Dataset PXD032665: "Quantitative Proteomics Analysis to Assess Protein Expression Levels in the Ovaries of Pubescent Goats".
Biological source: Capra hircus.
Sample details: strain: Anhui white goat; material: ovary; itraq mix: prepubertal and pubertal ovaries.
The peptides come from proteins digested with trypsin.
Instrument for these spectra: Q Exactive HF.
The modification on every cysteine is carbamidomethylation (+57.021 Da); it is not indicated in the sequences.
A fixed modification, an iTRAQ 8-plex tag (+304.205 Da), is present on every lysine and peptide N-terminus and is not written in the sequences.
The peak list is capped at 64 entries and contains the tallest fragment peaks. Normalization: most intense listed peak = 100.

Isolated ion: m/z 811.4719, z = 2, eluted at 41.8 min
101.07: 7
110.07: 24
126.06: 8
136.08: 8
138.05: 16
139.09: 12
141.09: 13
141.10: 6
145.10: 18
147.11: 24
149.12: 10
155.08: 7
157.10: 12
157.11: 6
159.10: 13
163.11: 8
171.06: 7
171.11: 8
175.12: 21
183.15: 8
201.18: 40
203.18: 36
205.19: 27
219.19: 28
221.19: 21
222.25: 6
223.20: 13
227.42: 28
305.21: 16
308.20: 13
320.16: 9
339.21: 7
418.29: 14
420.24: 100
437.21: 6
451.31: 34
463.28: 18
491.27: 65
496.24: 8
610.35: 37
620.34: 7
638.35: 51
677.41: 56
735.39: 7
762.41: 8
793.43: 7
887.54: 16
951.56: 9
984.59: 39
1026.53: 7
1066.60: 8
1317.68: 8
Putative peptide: DAFPPLPEK
Conf.: almost certain, 99%
Monoisotopic mass: 1620.9337 Da
Intensity explained: 41%
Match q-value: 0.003
Residues whose order the peaks leave open: P5-L6, P7-E8
Matched peaks: cleaved tag = 305.21, internal PPL = 308.20, b1 = 420.24, y1 = 451.31, a2 = 463.28, b2 = 491.27, a3 = 610.35, y3 = 677.41, b4 = 735.39, y5 = 887.54, y6 = 984.59